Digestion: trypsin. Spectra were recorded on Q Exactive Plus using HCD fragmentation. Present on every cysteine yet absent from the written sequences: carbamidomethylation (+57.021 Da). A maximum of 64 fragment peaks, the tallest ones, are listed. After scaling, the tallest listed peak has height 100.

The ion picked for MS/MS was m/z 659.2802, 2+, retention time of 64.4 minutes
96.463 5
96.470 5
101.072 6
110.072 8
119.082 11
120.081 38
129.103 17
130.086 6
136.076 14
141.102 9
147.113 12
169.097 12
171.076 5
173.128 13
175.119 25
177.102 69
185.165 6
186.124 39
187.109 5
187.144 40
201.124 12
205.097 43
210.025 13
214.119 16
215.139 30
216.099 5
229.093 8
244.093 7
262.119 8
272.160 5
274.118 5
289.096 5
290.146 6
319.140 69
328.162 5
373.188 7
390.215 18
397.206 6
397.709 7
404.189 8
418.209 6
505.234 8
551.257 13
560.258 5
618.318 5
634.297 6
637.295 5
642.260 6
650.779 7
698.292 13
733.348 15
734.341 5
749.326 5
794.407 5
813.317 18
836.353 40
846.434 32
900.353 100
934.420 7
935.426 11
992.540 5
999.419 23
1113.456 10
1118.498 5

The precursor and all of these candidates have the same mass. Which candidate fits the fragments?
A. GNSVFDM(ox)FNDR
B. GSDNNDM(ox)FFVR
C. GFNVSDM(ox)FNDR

The answer is C, GFNVSDM(ox)FNDR.

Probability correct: 0.99
Marked peaks: 120.081 is imm. F, 169.097 is int. VS-H2O, 175.119 is y1, 177.102 is a2, 186.124 is int. NV-CO, 187.109 is int. VS, 205.097 is b2, 214.119 is int. NV, 262.119 is int. FN, 290.146 is y2, 319.140 is b3, 390.215 is a4, 404.189 is y3, 418.209 is b4, 551.257 is y4, 634.297 is y5-CH4SO, 698.292 is y5, 749.326 is y6-CH4SO, 813.317 is y6, 836.353 is y7-CH4SO, 900.353 is y7, 935.426 is y8-CH4SO, 999.419 is y8, 1113.456 is y9